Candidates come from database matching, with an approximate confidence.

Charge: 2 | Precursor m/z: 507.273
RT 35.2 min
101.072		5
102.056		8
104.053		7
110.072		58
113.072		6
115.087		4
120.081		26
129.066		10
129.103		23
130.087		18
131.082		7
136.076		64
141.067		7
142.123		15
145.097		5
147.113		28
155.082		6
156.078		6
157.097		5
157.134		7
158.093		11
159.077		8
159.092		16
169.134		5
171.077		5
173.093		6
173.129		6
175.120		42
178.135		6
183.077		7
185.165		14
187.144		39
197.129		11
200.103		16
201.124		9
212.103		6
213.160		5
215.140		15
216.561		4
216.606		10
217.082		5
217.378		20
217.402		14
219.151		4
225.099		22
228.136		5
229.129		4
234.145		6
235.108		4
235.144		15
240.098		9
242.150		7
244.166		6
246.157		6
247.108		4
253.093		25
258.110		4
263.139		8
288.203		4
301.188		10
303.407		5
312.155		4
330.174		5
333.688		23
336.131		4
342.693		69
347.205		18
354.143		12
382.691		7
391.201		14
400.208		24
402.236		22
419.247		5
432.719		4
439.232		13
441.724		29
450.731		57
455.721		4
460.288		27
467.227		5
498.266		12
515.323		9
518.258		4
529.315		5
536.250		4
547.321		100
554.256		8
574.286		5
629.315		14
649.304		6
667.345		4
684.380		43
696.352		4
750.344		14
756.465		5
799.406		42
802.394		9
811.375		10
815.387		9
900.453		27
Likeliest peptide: ITDHSITAR, 99%
Modified residues: none
Intensity explained: 58%
Cleavages seen: 8 of 8
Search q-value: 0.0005
Source protein: Scavenger receptor cysteine-rich domain-containing protein DMBT1 (Dmbt1, Q60997)
Species: Mus musculus
Neutral mass: 1012.531 Da
Order not fixed by the main ion series: none
Peaks accounted for: imm(H) at 110.072, int TA-CO at 145.097, int TA-H2O at 155.082, y(1)-NH3 at 158.093, int TA at 173.093, int SI-CO at 173.129, y(1) at 175.120, a(2) at 187.144, b(2)-H2O at 197.129, int SI at 201.124, b(2) at 215.140, int TD at 217.082, int HS at 225.099, y(2)-NH3 at 229.129, y(2) at 246.157, int DH at 253.093, b(3)-H2O at 312.155, y(3)-NH3 at 330.174, y(6)-H2O++ at 333.688, int TDH-H2O at 336.131, y(6)++ at 342.693, y(3) at 347.205, int TDH at 354.143, y(7)-H2O++ at 391.201, y(7)++ at 400.208, a(4) at 439.232, y(8)-H2O++ at 441.724, y(8)++ at 450.731, y(4) at 460.288, b(4) at 467.227, p-H2O++ at 498.266, y(5)-H2O at 529.315, b(5)-H2O at 536.250, y(5) at 547.321, b(5) at 554.256, b(6) at 667.345, y(6) at 684.380, y(7) at 799.406, y(8) at 900.453

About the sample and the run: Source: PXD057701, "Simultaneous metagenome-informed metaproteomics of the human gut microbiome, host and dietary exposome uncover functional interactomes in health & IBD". The study covers Homo sapiens and Mus musculus. Protease for the digest: trypsin. Dissociation method: HCD.